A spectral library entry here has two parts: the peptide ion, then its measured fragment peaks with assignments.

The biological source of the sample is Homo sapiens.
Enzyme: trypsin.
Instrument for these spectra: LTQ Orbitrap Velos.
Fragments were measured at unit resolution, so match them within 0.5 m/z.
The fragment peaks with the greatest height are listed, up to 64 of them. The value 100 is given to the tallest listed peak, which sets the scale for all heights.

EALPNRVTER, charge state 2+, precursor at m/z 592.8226
174.99	3	y1
405.15	1	?
419.10	2	?
427.64	8	?
436.18	5	y7(2+)
438.19	3	?
462.90	2	?
476.91	1	?
479.12	1	?
484.23	2	?
492.67	2	?
494.03	2	?
495.03	1	?
498.13	2	?
504.24	3	y4
506.94	1	?
511.48	1	?
517.13	3	?
518.10	1	?
519.02	1	?
526.60	1	?
527.17	2	?
528.21	46	y9(2+)
528.77	5	?
529.48	2	?
530.27	2	?
534.20	1	?
535.10	4	?
540.43	1	?
543.00	2	?
547.97	4	?
549.30	2	?
552.04	3	?
554.89	2	?
557.01	2	?
559.59	2	?
561.10	3	?
561.66	3	?
562.48	3	?
563.21	2	?
564.17	6	?
565.18	2	?
570.02	5	?
570.86	7	?
571.86	2	?
574.12	17	?
575.04	8	?
577.06	2	?
577.92	2	?
580.18	4	?
581.06	2	?
583.04	26	?
583.72	100	prec-18(2+)
584.23	30	?
584.74	3	?
757.24	1	?
854.36	11	y7-17
881.34	1	?
967.32	1	?
982.54	1	?
992.39	2	b9-18
1010.40	21	b9
1011.48	3	b9+i
1028.52	2	?
ID confidence: 99%